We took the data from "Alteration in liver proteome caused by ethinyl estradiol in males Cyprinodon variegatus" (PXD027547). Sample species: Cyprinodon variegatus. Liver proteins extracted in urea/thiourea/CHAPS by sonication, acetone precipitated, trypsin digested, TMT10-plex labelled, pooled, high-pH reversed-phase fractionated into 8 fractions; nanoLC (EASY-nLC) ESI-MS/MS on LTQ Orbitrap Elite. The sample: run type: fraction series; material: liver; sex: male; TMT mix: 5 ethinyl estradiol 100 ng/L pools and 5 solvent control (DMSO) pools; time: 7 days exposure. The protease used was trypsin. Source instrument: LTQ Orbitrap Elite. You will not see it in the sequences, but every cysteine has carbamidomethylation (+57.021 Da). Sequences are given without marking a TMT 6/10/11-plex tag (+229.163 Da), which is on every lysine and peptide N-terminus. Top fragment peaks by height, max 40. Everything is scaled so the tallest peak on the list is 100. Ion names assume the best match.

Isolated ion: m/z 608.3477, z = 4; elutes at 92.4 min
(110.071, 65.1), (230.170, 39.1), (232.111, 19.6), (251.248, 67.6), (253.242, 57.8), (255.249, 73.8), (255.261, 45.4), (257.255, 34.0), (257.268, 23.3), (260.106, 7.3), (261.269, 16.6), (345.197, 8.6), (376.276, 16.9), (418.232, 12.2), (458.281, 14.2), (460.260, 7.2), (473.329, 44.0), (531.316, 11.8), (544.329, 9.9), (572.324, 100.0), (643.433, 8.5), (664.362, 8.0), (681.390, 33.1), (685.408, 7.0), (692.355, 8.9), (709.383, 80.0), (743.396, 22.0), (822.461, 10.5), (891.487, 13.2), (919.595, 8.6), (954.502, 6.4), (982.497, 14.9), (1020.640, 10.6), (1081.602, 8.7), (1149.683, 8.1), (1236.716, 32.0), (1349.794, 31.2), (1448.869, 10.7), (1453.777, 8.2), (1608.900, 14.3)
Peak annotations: 376.276 y1 | 919.595 y4 | 1020.640 y5 | 1149.683 y6 | 1236.716 y7 | 1349.794 y8 | 1448.869 y9 | 1608.900 y10 | 345.197 b1 | 458.281 b2 | 572.324 b3 | 709.383 b4 | 822.461 b5 | 982.497 b6 | 692.355 b4-NH3 | 544.329 a3 | 681.390 a4 | 954.502 a6 | 232.111 internal CV-CO | 260.106 internal CV | 110.071 H immonium | 230.170 intact tag
Peptide call: DLNHICVISETGKEK (confident)
PTMs: only the fixed ones
Elemental formula: C97[13C]12H183N24[15N]3O32S
Mass error: +2.5 ppm
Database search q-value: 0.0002
Protein: Hypoxanthine phosphoribosyltransferase (A0A3Q2G286)
Taxon: Cyprinodon variegatus
Precursor neutral mass: 2429.362 Da
Order not shown by the fragments: G12-E14